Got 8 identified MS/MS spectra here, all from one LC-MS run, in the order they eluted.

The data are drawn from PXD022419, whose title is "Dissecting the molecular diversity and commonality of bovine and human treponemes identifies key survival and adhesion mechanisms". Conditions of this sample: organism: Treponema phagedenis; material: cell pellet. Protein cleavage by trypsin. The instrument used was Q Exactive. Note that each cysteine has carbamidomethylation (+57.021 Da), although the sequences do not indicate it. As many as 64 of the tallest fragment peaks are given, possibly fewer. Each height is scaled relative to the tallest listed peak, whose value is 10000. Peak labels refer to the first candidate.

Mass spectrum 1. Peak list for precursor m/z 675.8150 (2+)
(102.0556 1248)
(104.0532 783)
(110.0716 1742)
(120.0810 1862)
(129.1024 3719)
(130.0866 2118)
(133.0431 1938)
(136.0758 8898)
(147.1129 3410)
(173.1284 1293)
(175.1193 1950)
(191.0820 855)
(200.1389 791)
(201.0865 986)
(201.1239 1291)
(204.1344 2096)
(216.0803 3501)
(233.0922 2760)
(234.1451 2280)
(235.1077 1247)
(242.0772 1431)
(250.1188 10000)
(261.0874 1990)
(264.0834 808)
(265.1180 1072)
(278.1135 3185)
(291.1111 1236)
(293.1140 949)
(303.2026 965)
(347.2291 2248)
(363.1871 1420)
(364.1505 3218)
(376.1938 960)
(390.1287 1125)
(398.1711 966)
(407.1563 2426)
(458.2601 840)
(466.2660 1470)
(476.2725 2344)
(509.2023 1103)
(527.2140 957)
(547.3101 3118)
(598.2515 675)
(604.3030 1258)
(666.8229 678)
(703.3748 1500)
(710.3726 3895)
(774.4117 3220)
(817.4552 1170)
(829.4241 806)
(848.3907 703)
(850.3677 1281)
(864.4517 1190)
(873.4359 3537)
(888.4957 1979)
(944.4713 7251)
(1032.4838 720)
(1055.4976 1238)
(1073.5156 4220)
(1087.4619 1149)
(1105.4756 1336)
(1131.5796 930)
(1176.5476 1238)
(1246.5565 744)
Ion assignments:
y1 147.1129
y2 234.1451
y3 347.2291
y4 476.2725
y5 547.3101
y6 710.3726
y7 873.4359
y8 944.4713
y9 1073.5156
b2 278.1135
b3 407.1563
y1-H2O 129.1024
y1-NH3 130.0866
y4-H2O 458.2601
y9-H2O 1055.4976
b2-NH3 261.0874
b3-NH3 390.1287
a2 250.1188
LS-CO internal 173.1284
EA internal 201.0865
LS internal 201.1239
AY internal 235.1077
YE-CO internal 265.1180
YE internal 293.1140
YEA internal 364.1505
AYY internal 398.1711
YEAY internal 527.2140
imm(E) 102.0556
imm(Y) 136.0758
Top hit: NYEAYYAELSK, near certain
Calculated monoisotopic mass: 1349.6139 Da; Observed mass: 1349.615 Da

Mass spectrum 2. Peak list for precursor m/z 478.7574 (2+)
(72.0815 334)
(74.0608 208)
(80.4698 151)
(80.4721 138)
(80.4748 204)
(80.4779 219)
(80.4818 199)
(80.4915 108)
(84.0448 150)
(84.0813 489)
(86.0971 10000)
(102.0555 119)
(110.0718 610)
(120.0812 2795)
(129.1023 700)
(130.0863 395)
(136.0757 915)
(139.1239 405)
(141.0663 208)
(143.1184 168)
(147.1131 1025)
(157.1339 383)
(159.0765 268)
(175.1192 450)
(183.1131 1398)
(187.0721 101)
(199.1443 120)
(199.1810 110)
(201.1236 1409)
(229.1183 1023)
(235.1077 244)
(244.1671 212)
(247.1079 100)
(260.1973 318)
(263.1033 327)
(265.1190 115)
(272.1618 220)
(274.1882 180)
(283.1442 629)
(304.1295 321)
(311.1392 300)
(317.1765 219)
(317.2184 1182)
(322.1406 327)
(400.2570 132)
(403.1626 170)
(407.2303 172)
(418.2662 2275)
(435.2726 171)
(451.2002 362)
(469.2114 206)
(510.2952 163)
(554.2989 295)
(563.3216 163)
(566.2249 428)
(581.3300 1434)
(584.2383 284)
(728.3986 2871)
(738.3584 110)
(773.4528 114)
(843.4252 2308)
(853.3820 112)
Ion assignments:
y1 147.1131
y2 260.1973
y3 317.2184
y4 418.2662
y5 581.3300
y6 728.3986
y7 843.4252
b2 229.1183
y1-H2O 129.1023
y1-NH3 130.0863
y4-H2O 400.2570
y5-H2O 563.3216
a2 201.1236
TG-H2O internal 141.0663
TG internal 159.0765
DF-CO internal 235.1077
YT-H2O internal 247.1079
DF internal 263.1033
YT internal 265.1190
TGI internal 272.1618
FY-CO internal 283.1442
YTG-H2O internal 304.1295
FY internal 311.1392
YTG internal 322.1406
FYTG internal 469.2114
imm(T) 74.0608
imm(K-NH3) 84.0813
imm(L/I) 86.0971
imm(F) 120.0812
imm(Y) 136.0757
Top hit: LDFYTGIK, near certain
Calculated monoisotopic mass: 955.5015 Da; Observed mass: 955.500 Da

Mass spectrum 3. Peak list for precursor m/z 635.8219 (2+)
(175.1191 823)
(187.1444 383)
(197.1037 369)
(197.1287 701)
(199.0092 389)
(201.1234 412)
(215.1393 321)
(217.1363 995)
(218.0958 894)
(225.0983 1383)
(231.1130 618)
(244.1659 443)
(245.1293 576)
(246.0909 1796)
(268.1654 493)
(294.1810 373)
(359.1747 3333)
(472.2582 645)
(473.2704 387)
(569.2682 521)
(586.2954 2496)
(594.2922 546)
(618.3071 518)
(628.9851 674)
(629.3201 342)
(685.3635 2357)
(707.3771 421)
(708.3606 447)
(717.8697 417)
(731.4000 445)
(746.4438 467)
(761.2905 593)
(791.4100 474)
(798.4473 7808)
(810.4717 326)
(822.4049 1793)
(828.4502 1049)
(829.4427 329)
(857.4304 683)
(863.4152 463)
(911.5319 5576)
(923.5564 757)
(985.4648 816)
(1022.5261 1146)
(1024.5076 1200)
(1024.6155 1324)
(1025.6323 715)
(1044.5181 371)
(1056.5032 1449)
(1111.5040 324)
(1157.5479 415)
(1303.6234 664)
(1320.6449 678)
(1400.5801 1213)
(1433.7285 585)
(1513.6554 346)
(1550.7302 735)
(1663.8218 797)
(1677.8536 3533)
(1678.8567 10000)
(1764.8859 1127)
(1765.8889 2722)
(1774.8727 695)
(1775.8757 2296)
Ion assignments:
y6 594.2922
y7 707.3771
y8 822.4049
y9 985.4648
y10 1056.5032
y11 1157.5479
b2 215.1393
b2-H2O 197.1287
b3-H2O 268.1654
a2 187.1444
Top hit: LTAYDIASMTGK, very likely
Calculated monoisotopic mass: 1269.6275 Da; Observed mass: 1269.629 Da
Likely co-fragmented peptide: NMLIIVPNAER (2+), giving y1 175.1191, b2 246.0909, b3 359.1747, b4 472.2582, y5 586.2954, y6 685.3635, y7 798.4473, y8 911.5319, y9 1024.6155

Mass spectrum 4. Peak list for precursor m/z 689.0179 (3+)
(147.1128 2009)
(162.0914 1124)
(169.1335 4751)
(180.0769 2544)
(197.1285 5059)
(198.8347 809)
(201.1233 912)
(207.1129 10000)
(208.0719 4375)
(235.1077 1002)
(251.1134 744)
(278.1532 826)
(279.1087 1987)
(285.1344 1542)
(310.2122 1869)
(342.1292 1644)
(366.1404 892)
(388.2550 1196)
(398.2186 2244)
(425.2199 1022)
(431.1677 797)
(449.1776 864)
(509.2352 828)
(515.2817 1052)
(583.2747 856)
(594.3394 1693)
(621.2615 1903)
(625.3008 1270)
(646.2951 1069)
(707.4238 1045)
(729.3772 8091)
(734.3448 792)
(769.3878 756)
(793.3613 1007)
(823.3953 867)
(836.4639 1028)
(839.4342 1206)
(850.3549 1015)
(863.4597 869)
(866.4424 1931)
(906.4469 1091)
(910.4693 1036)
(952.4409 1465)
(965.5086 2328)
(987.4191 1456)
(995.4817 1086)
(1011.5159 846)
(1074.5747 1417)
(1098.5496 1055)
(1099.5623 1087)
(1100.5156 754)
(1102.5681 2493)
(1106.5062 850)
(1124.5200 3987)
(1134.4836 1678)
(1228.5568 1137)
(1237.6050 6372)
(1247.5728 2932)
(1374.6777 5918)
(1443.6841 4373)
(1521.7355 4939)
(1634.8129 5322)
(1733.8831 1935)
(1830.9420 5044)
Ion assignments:
y1 147.1128
y3 388.2550
y6 729.3772
y7 866.4424
y8 995.4817
y9 1124.5200
y10 1237.6050
y11 1374.6777
y12 1521.7355
y13 1634.8129
y14 1733.8831
y15 1830.9420
b2 235.1077
y9-H2O 1106.5062
a2 207.1129
PV-CO internal 169.1335
PV internal 197.1285
FH internal 285.1344
PVI internal 310.2122
PED internal 342.1292
IFH internal 398.2186
HLEE internal 509.2352
PEDLQ internal 583.2747
PVIFH internal 594.3394
PVIFHL internal 707.4238
Top hit: SFPVIFHLEEHPEDLQK, near certain
Calculated monoisotopic mass: 2064.0316 Da; Observed mass: 2064.032 Da

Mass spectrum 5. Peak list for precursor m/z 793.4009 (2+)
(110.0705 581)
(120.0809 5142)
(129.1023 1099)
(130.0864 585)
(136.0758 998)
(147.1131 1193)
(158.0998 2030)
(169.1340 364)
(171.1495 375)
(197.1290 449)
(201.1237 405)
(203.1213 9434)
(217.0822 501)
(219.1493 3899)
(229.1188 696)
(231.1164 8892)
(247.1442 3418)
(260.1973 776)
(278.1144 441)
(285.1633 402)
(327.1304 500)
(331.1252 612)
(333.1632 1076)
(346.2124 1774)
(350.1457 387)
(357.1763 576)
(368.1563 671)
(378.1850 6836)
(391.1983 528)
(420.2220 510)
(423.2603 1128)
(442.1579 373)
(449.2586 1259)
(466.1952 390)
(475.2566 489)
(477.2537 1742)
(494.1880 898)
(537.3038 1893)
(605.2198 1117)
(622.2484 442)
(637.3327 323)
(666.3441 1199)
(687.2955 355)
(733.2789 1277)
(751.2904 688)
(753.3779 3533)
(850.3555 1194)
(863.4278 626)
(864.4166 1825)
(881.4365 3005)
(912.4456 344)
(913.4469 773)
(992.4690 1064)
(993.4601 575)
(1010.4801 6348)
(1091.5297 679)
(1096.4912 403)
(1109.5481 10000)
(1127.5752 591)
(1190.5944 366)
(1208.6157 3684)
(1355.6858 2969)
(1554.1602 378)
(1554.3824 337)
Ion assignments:
y1 147.1131
y2 260.1973
y3 423.2603
y4 537.3038
y5 666.3441
y6 753.3779
y7 881.4365
y8 1010.4801
y9 1109.5481
y10 1208.6157
y11 1355.6858
b2 231.1164
b3 378.1850
b4 477.2537
y1-H2O 129.1023
y1-NH3 130.0864
y7-H2O 863.4278
y7-NH3 864.4166
y8-H2O 992.4690
y8-NH3 993.4601
y9-H2O 1091.5297
a2 203.1213
a4 449.2586
VE-CO internal 201.1237
SE internal 217.0822
VF-CO internal 219.1493
VE internal 229.1188
VF internal 247.1442
NY internal 278.1144
SEN internal 331.1252
VFV internal 346.2124
VEQ internal 357.1763
NYI internal 391.1983
FVVE internal 475.2566
SENY internal 494.1880
imm(F) 120.0809
imm(Y) 136.0758
Top hit: MVFVVEQSENYIK, near certain
Calculated monoisotopic mass: 1584.7858 Da; Observed mass: 1584.787 Da

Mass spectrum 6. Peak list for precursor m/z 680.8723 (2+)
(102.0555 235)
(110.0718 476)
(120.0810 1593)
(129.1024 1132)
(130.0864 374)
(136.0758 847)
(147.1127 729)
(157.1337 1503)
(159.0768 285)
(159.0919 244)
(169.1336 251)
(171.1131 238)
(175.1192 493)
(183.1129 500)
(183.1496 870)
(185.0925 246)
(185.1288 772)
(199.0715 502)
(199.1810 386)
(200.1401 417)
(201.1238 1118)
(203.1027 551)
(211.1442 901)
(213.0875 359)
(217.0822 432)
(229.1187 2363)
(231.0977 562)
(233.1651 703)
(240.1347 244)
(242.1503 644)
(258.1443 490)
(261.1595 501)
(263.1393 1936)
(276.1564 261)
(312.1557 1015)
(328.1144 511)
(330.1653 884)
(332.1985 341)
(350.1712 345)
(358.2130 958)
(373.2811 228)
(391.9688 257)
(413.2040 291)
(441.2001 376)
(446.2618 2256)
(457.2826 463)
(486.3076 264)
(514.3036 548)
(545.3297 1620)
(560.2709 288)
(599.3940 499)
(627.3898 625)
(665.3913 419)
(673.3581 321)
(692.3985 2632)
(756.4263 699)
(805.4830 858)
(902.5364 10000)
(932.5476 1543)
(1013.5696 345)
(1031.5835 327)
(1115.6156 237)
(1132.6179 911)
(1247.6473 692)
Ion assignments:
y1 147.1127
y2 276.1564
y4 446.2618
y5 545.3297
y6 692.3985
y7 805.4830
y8 902.5364
y9 1031.5835
y10 1132.6179
y11 1247.6473
b2 229.1187
b3 330.1653
y1-H2O 129.1024
y1-NH3 130.0864
y2-H2O 258.1443
y9-H2O 1013.5696
b3-H2O 312.1557
b4-H2O 441.2001
a2 201.1238
GL internal 171.1131
PL-CO internal 183.1496
DT-H2O internal 199.0715
TE-CO internal 203.1027
PL internal 211.1442
TE-H2O internal 213.0875
DT internal 217.0822
TE internal 231.0977
LF-CO internal 233.1651
LF internal 261.1595
PLF internal 358.2130
PLFV internal 457.2826
PLFVG internal 514.3036
PLFVGL internal 627.3898
imm(E) 102.0555
imm(F) 120.0810
Top hit: IDTEPLFVGLEK, near certain
Calculated monoisotopic mass: 1359.7286 Da; Observed mass: 1359.730 Da

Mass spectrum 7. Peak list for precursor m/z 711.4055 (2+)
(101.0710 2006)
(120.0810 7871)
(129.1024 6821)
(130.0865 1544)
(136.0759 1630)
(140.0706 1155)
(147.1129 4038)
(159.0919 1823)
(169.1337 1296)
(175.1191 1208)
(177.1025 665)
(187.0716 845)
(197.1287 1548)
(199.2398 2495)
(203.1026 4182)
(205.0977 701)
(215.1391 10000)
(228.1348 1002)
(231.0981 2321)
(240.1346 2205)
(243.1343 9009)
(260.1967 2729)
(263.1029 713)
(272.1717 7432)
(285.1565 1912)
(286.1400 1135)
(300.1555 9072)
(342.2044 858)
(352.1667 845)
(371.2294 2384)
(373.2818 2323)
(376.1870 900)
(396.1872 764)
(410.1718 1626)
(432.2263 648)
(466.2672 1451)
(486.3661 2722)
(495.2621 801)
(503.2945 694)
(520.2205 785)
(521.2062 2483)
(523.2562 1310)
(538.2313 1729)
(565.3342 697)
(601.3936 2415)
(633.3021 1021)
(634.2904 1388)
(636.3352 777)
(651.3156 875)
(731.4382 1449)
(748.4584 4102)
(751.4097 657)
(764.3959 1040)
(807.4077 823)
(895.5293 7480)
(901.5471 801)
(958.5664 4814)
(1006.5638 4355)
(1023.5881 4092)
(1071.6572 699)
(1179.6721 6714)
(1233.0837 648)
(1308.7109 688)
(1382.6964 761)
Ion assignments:
y1 147.1129
y2 260.1967
y3 373.2818
y4 486.3661
y5 601.3936
y6 748.4584
y7 895.5293
y8 1023.5881
y10 1179.6721
y11 1308.7109
b2 243.1343
b3 300.1555
y1-H2O 129.1024
y1-NH3 130.0865
y6-NH3 731.4382
y8-NH3 1006.5638
y8-H2O^2 503.2945
a2 215.1391
EG internal 187.0716
VQ internal 228.1348
FD internal 263.1029
GVQ internal 285.1565
EGV internal 286.1400
DIL internal 342.2044
FDI internal 376.1870
FFD internal 410.1718
GVQF internal 432.2263
FFDI internal 523.2562
QFFD internal 538.2313
imm(Q) 101.0710
imm(F) 120.0810
Top hit: IEGVQFFDILLK, near certain
Calculated monoisotopic mass: 1420.7966 Da; Observed mass: 1420.796 Da

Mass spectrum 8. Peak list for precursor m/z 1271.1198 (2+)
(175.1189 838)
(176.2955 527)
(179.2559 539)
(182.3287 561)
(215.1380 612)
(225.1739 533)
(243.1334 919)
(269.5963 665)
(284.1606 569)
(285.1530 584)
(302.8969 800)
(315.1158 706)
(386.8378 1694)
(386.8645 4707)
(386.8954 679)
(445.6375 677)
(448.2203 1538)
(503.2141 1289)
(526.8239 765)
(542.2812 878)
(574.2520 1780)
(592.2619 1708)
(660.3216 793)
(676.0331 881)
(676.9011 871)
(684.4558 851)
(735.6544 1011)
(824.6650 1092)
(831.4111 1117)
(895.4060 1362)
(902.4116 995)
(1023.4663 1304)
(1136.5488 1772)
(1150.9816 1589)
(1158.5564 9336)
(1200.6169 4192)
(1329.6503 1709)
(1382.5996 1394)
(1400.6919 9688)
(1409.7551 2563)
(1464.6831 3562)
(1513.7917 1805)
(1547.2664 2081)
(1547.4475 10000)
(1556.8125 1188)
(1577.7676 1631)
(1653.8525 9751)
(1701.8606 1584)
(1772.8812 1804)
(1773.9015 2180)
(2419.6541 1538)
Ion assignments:
y1 175.1189
y7 895.4060
y8 1023.4663
y9 1136.5488
y12 1464.6831
y13 1577.7676
b2 243.1334
b5 592.2619
y7-CH4SO 831.4111
y10-CH4SO 1200.6169
y11-CH4SO 1329.6503
y12-CH4SO 1400.6919
y15-CH4SO 1701.8606
y16-CH4SO 1772.8812
b4-H2O 503.2141
b5-H2O 574.2520
a2 215.1380
Top hit: ELYDALASTIAEQLQTNWM[+15.9949]ATR, very likely
Calculated monoisotopic mass: 2540.2217 Da; Observed mass: 2540.225 Da